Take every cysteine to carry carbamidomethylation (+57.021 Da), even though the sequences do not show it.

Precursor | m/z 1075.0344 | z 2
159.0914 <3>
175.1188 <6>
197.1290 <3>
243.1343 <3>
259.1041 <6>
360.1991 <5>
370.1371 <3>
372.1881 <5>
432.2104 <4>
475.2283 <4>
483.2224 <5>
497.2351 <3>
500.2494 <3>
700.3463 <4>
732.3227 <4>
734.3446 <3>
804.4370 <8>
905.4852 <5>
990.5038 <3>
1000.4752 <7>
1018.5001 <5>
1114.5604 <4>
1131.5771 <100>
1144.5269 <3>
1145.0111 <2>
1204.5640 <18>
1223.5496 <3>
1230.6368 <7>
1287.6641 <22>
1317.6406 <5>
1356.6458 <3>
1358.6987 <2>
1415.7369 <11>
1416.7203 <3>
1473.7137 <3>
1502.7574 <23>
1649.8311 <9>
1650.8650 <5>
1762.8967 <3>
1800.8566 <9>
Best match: SAGGNLFSGAGVPETPFSLGQR
Reliability: highly likely, 90%
PTMs: none
Monoisotopic mass: 2148.0600 Da
Precursor error: -2.7 ppm
Explained intensity: 73%
Backbone bonds with an ion: 12 of 21
Neutral mass: 2148.054 Da
Order not shown by the fragments: S1-N5, P13-E14, P16-L19, G20-Q21
Fragment matches: 175.1188 -> y1 | 197.1290 -> internal VP | 360.1991 -> y3 | 370.1371 -> b5-NH3 | 483.2224 -> b6-NH3 | 500.2494 -> b6 | 734.3446 -> b8 | 804.4370 -> y7 | 905.4852 -> y8 | 990.5038 -> a12 | 1000.4752 -> b12-H2O | 1018.5001 -> b12 | 1114.5604 -> y10-NH3 | 1131.5771 -> y10 | 1230.6368 -> y11 | 1287.6641 -> y12 | 1358.6987 -> y13 | 1415.7369 -> y14 | 1502.7574 -> y15 | 1649.8311 -> y16 | 1762.8967 -> y17

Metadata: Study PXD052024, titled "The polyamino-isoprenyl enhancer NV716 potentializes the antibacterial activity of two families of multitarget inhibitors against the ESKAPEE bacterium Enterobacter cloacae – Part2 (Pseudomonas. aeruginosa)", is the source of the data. The sample comes from Pseudomonas aeruginosa BWHPSA046. Protease used: trypsin. The mass spectrometer used for acquisition was Q Exactive Plus. Peaks come from MaxQuant's processed lists, in which most multiply charged fragments are given as 1+.